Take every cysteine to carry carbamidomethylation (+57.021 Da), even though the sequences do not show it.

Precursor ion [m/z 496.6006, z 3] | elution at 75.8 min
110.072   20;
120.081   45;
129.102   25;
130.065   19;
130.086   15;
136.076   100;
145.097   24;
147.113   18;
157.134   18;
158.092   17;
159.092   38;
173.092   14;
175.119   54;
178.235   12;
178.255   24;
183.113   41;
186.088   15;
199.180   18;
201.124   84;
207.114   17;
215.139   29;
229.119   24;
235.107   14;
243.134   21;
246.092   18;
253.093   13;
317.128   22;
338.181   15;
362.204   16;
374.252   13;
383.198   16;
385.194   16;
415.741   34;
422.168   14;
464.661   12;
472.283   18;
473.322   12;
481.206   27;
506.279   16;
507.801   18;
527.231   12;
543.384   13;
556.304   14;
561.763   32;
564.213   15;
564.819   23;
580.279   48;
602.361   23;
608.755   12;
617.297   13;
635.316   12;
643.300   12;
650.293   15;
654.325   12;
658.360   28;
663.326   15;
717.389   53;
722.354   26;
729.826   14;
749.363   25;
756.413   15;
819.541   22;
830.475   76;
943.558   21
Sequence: EVMNAILDEVAKR (99%)
Monoisotopic mass: 1486.7814 Da
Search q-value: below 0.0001
Peak assignments: a2 (201.12); y7 (830.48); y1 (175.12); y6 (717.39); y7²⁺ (415.74); b2 (229.12); y10²⁺ (564.82); y5 (602.36); int(MNA) (317.13); y8 (943.56); y9²⁺ (507.80); y8²⁺ (472.28); y1-NH3 (158.09); y10-NH3²⁺ (556.30); y3 (374.25); b5-H2O (527.23); y4 (473.32)

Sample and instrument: Organism(s): Moorella thermoacetica ATCC 39073. Conditions of this sample: strain: ATCC 39073. The proteins had been digested by trypsin. The measurements used Orbitrap Fusion Lumos as the mass spectrometer and HCD for fragmentation.